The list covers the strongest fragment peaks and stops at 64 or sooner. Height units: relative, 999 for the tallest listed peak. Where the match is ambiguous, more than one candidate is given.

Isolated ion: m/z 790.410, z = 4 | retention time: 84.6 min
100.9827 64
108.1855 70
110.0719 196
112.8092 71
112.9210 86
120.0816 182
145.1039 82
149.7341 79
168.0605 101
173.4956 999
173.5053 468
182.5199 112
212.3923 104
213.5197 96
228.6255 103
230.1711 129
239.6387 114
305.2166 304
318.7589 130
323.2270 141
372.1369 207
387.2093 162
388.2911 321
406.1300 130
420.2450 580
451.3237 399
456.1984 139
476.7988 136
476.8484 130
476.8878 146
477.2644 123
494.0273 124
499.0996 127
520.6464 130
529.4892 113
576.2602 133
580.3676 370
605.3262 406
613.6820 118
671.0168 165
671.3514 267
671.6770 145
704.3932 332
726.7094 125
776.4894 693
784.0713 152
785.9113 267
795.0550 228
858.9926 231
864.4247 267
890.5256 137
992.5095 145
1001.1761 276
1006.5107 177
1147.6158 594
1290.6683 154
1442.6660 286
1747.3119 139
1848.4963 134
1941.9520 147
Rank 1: (+304.21)-N(+0.98)GQVC(+57.02)FSTQDHK(+304.21)PC(+57.02)NPVEK(+304.21) (prob. 99%)
Monoisotopic mass: 3157.6106 Da | Bonds covered: 11 of 18 | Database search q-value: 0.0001 | From protein: Protein phosphatase 1B (Ppm1b, P36993) | Species: Mus musculus | Precursor neutral mass: 3157.611 Da
Fragment annotation: 776.4894 -> y4, 1147.6158 -> y7, 420.2450 -> b1, 605.3262 -> b3, 451.3237 -> y1, 580.3676 -> y2, 704.3932 -> b4, 305.2166 -> intact tag, 1442.6660 -> b10, 671.3514 -> b12^3+, 864.4247 -> b5, 785.9113 -> prec-H2O^4+, 858.9926 -> y9^2+, 795.0550 -> b15^3+, 372.1369 -> internal PC(+57.02)N, 110.0719 -> imm H, 120.0816 -> imm F, 1006.5107 -> b12^2+, 890.5256 -> y5, 477.2644 -> b2

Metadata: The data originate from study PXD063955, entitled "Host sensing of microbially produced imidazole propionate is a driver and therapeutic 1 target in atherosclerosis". Taxonomy: Mus musculus. enzyme=trypsin. Setup: Orbitrap Fusion, HCD.